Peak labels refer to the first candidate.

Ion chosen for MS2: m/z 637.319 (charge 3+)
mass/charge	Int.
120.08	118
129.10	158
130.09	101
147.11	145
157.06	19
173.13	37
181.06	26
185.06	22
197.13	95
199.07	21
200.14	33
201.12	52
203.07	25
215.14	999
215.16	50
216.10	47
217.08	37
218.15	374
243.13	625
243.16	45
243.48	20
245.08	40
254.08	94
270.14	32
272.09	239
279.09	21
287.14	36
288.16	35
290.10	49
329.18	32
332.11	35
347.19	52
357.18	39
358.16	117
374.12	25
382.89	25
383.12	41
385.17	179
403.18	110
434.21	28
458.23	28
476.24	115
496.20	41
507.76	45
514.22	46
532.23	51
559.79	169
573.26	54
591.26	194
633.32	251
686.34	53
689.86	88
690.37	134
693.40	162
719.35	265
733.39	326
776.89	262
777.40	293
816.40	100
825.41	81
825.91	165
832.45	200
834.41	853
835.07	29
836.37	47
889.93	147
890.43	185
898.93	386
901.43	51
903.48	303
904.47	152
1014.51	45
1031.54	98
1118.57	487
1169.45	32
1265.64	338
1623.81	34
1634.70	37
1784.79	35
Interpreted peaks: imm F at 120.08, y1-H2O at 129.10, y1-NH3 at 130.09, y1 at 147.11, int(N[+0.9840]S-H2O) at 185.06, y2-H2O at 200.14, y2-NH3 at 201.12, int(N[+0.9840]S) at 203.07, a2 at 215.14, int(SQ) at 216.10, int(EN[+0.9840]-CO) at 217.08, y2 at 218.15, b2 at 243.13, int(EN[+0.9840]) at 245.08, int(SSL-H2O) at 270.14, int(N[+0.9840]SS-H2O) at 272.09, y5-H2O 2+ at 287.14, int(SSL) at 288.16, int(N[+0.9840]SS) at 290.10, y3-H2O at 329.18, int(EN[+0.9840]S) at 332.11, y3 at 347.19, b3 at 358.16, int(DEE) at 374.12, int(N[+0.9840]SSL) at 403.18, y4-H2O at 458.23, y4 at 476.24, y9-NH3 2+ at 507.76, b5-H2O at 514.22, b5 at 532.23, y10 2+ at 559.79, y5-H2O at 573.26, y5 at 591.26, y11 2+ at 633.32, y12 2+ at 689.86, y12 2+ isotope at 690.37, y6 at 719.35, y13 2+ at 733.39, y14 2+ at 776.89, y14 2+ isotope at 777.40, y15-H2O 2+ at 825.41, y15-NH3 2+ at 825.91, y7 at 832.45, y15 2+ at 834.41, y16-H2O 2+ at 889.93, y16-NH3 2+ at 890.43, y16 2+ at 898.93, y8 at 903.48, y9-NH3 at 1014.51, y9 at 1031.54, y10 at 1118.57, y11 at 1265.64
Proposed peptide: LEN[+0.9840]SSLFSQALKDEEAK
Estimated probability: 0.99
Explained intensity: 86%
Backbone bonds with an ion: 16 of 16
Observed mass: 1908.935 Da

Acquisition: The sample originates from Homo sapiens. For digestion, trypsin was used. Fragmentation used: HCD.